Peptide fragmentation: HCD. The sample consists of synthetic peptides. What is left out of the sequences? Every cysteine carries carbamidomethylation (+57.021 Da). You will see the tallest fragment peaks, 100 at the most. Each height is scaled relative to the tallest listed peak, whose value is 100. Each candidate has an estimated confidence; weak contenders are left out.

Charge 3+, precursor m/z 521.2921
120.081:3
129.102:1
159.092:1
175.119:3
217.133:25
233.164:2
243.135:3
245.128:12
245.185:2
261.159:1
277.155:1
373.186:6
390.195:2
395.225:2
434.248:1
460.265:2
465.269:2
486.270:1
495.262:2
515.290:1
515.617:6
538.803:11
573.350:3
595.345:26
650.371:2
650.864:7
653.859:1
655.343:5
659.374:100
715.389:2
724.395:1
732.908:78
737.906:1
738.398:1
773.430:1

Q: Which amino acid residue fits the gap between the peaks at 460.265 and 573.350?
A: Peak-to-peak difference 113.085; matches leucine or isoleucine (L/I), residue mass 113.084.

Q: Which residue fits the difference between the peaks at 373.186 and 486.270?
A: Observed 113.084, residue mass 113.084, matched to leucine or isoleucine (L/I).

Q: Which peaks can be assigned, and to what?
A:
  659.374 y10²⁺
  732.908 y11²⁺
  595.345 y9²⁺
  217.133 a2
  245.128 b2
  538.803 y8²⁺
  650.864 y10-NH3²⁺
  373.186 b3
  515.617 precursor-NH3³⁺
  175.119 y1
  573.350 y4
  120.081 F immonium
  243.135 int EL
  650.371 y10-H2O²⁺
  460.265 y3
  233.164 int IF-CO
  465.269 y7²⁺
  495.262 b8²⁺
  395.225 b6²⁺
  773.430 y6
  486.270 b4
  724.395 y11-NH3²⁺
  261.159 int IF
  159.092 W immonium
  515.290 precursor-H2O³⁺

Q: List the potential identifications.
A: PFQIFRAELWVR [firm, 99%]